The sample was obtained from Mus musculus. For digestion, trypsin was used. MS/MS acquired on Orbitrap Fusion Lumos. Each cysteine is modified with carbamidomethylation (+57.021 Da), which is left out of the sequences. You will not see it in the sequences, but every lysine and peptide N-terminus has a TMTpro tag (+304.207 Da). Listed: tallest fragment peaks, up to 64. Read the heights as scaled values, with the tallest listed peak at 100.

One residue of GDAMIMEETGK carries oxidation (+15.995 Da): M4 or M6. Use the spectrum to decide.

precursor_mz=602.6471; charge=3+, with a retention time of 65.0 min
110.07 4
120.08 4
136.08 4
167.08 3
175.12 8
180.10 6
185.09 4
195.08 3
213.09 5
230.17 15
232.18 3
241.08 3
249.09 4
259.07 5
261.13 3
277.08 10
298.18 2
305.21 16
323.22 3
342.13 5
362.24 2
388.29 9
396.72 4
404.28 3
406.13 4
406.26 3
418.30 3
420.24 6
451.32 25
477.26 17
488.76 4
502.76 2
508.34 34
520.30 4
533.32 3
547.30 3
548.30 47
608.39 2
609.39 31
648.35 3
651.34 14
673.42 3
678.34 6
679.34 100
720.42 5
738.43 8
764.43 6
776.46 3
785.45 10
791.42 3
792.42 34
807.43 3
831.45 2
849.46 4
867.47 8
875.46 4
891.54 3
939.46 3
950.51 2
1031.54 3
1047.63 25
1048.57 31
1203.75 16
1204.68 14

The modification is assigned to M6: GDAMIM[+15.9949]EETGK. The assignment to M6 agrees with b4 at 679.34 and b5 at 792.42, while the assignment to M4 does not.

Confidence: secure, 99%
Assignments:
679.34	b4
548.30	b3
792.42	b5
508.34	y2
609.39	y3
451.32	y1
477.26	b2
305.21	tag ion
651.34	a4
277.08	internal-M[+15.9949]E
738.43	y4
867.47	y5
764.43	a5
259.07	internal-M[+15.9949]E-H2O
720.42	y4-H2O
249.09	internal-M[+15.9949]E-CO
849.46	y5-H2O
520.30	a3
406.13	internal-M[+15.9949]EE
875.46	b6-CH4SO
261.13	internal-IM[+15.9949]
939.46	b6
950.51	y6-CH4SO
362.24	b1